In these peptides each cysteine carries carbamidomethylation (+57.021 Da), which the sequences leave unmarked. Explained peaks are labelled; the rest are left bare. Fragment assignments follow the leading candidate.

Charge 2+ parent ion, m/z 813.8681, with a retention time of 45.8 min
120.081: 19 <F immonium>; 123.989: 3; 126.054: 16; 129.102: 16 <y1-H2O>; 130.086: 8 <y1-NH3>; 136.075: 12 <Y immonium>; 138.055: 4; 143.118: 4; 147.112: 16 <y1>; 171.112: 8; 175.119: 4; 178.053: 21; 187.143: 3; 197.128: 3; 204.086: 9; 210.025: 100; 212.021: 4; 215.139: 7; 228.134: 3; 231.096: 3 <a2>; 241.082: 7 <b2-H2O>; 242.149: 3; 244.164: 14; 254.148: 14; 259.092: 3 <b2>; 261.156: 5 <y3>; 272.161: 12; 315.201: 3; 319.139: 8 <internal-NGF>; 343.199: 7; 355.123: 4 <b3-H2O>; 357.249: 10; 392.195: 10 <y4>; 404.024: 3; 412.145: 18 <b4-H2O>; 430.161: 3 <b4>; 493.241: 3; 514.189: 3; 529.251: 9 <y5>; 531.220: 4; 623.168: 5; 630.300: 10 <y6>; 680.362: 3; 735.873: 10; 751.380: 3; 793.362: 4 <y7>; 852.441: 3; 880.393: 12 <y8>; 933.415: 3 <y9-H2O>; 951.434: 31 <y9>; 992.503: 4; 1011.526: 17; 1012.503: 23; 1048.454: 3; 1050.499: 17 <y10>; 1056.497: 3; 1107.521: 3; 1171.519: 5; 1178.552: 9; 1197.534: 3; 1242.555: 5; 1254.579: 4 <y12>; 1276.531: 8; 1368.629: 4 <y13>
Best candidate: EENGFVASYTHMGGK
Assignment confidence: near certain
Not ruled out: none
Precursor mass error: +4.4 ppm
Cleavages seen: 12 of 14
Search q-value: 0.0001
Order not shown by the fragments: none

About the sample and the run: The proteins had been digested by trypsin. MS instrument: Q Exactive HF.